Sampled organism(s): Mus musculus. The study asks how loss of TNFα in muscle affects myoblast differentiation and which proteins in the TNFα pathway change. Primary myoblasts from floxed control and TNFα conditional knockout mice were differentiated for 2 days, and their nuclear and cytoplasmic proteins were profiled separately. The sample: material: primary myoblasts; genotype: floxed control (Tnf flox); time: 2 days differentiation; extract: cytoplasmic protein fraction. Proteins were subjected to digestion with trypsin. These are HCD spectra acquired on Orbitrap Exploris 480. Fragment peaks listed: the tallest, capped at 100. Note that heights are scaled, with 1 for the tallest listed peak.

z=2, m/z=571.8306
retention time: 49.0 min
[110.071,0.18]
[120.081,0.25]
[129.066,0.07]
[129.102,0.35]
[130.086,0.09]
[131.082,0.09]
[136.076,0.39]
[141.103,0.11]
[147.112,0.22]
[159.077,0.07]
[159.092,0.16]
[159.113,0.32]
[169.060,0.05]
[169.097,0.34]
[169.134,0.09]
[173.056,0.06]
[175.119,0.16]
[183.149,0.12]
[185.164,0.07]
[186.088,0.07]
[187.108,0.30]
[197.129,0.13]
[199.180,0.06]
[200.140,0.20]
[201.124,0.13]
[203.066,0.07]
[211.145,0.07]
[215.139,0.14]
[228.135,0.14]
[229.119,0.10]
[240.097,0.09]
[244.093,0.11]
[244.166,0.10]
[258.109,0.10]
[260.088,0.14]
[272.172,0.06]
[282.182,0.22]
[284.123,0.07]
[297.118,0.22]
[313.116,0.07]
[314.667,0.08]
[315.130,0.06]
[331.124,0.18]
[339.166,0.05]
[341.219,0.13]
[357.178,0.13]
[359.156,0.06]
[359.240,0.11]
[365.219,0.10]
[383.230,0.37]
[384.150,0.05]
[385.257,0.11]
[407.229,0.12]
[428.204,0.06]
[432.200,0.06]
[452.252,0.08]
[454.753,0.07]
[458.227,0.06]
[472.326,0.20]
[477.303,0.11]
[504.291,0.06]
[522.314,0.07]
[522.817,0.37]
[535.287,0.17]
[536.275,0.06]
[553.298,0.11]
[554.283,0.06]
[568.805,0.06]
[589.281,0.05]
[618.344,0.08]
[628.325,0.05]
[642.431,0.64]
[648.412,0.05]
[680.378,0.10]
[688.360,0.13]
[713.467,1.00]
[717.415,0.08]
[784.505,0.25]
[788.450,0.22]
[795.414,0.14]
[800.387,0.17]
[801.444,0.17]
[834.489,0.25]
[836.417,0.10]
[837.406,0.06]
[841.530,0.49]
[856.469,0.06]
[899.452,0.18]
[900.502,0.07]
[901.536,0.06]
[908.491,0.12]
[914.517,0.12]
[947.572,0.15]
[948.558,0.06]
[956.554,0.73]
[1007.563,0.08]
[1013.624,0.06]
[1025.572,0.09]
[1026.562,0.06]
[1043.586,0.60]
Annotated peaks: y1 (175.12) | y3 (359.24) | y4 (472.33) | y6 (642.43) | y7 (713.47) | y8 (784.51) | y9 (841.53) | y10 (956.55) | y11 (1043.59) | b2 (187.11) | b4 (359.16) | y11-H2O (1025.57) | y11-NH3 (1026.56) | b2-H2O (169.10) | b3-H2O (284.12) | a2 (159.11) | int(DGA) (244.09) | int(SDG) (260.09) | int(DGAA) (315.13) | int(SDGA) (331.12)
Proposed sequence: VSDGAAAVLLAR
Confidence: 99%
Mods: none; Elemental formula: C49H87N15O16; Calculated monoisotopic mass: 1141.6455 Da; Precursor error: +1.0 ppm; Backbone bonds with an ion: 9 of 11; Precursor neutral mass: 1141.647 Da; Residues the ladder does not order: A7-V8, L10-A11